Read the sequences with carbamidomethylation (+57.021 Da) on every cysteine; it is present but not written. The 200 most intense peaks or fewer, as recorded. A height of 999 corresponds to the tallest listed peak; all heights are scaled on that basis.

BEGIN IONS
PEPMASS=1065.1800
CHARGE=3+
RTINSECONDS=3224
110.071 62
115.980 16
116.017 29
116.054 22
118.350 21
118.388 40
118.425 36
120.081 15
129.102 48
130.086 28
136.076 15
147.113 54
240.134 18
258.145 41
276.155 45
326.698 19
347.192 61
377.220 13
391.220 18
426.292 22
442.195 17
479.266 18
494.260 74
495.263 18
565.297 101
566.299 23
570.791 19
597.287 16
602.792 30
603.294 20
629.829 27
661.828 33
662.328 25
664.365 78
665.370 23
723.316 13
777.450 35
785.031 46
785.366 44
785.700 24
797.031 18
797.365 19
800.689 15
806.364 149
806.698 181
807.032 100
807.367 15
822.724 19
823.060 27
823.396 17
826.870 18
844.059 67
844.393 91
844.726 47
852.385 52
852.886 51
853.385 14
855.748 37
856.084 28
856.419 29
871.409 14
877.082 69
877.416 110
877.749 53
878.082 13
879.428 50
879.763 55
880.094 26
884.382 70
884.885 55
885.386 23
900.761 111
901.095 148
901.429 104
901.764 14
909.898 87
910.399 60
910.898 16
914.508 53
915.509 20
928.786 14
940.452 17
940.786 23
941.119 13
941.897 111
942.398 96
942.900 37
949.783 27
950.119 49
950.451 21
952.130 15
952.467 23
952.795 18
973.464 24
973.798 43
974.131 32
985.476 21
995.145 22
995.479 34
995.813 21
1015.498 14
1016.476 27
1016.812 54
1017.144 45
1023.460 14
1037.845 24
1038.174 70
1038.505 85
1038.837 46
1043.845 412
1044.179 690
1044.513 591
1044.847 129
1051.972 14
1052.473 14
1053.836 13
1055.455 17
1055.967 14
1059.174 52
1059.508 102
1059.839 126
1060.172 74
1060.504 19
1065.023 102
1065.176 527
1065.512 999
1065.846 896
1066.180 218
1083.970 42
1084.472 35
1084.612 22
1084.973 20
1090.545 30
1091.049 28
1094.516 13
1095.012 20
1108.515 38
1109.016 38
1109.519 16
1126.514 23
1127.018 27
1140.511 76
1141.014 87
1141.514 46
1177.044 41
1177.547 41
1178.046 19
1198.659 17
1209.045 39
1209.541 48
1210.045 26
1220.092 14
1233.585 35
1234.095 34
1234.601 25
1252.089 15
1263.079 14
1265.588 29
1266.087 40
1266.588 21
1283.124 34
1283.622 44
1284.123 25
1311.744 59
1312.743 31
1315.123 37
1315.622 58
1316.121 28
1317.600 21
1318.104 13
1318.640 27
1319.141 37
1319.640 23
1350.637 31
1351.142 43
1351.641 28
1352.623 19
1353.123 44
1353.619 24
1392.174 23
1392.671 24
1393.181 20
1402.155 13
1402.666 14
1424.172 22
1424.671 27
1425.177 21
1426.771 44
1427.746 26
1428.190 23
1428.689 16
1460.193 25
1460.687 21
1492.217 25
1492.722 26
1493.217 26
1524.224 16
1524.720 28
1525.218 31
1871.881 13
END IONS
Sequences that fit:
1) RLRPEEM[Oxidation]FETW[Dioxidation]EDDLNGIHIVAFAEK (fairly high)
PTMs: oxidation on M7 and dioxidation on W11
Molecular formula: C141H213N37O46S
Calculated monoisotopic mass: 3192.5186 Da
Error: -0.1 ppm
Share of listed intensity explained: 62%
Bonds covered: 18 of 25
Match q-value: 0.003
Order taken from the database: R1-R3, P4-E5, M7-E9, T10-E12
What each peak is:
* 110.071 = Imm-H
* 120.081 = Imm-F
* 129.102 = y1-H2O
* 130.086 = y1-NH3
* 147.113 = y1
* 258.145 = y2-H2O
* 276.155 = y2
* 326.698 = b5^2
* 347.192 = y3
* 391.220 = b6^2
* 426.292 = b3
* 494.260 = y4
* 495.263 = y4+i
* 565.297 = y5
* 566.299 = y5+i
* 602.792 = b9^2
* 603.294 = b9^2+i
* 664.365 = y6
* 665.370 = y6+i
* 777.450 = y7
* 826.870 = b12^2
* 884.382 = b13^2
* 884.885 = b13^2+i
* 885.386 = b13^2+2i
* 914.508 = y8
* 915.509 = y8+i
* 941.897 = b14^2
* 942.398 = b14^2+i
* 942.900 = b14^2+2i
* 1043.845 = precursor-CH4SO^3
* 1044.179 = precursor-CH4SO^3+i
* 1044.513 = precursor-CH4SO^3+2i
* 1044.847 = precursor-CH4SO^3+3i
* 1055.455 = b16^2
* 1059.174 = precursor-H2O^3
* 1059.508 = precursor-H2O^3+i
* 1059.839 = precursor-H2O^3+2i
* 1060.172 = precursor-H2O^3+3i
* 1065.176 = precursor^3
* 1065.512 = precursor^3+i
* 1065.846 = precursor^3+2i
* 1066.180 = precursor^3+3i
* 1083.970 = b17^2
* 1084.472 = b17^2+i
* 1084.612 = y10
* 1084.973 = b17^2+2i
* 1140.511 = b18^2
* 1141.014 = b18^2+i
* 1141.514 = b18^2+2i
* 1198.659 = y11
* 1209.045 = b19^2
* 1209.541 = b19^2+i
* 1210.045 = b19^2+2i
* 1265.588 = b20^2
* 1266.087 = b20^2+i
* 1266.588 = b20^2+2i
* 1311.744 = y12
* 1312.743 = y12+i
* 1315.123 = b21^2
* 1315.622 = b21^2+i
* 1316.121 = b21^2+2i
* 1350.637 = b22^2
* 1351.142 = b22^2+i
* 1351.641 = b22^2+2i
* 1424.172 = b23^2
* 1424.671 = b23^2+i
* 1425.177 = b23^2+2i
* 1426.771 = y13
* 1524.224 = b25^2
* 1524.720 = b25^2+i
* 1525.218 = b25^2+2i
* 1871.881 = y16-NH3

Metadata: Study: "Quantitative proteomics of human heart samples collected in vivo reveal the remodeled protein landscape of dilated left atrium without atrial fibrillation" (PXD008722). The sample material stems from Homo sapiens. The sample: material: right atrium biopsy; clinical group: mitral valve regurgitation; fraction: 12. The digestion used trypsin. Instrument: Q Exactive; fragmentation: HCD.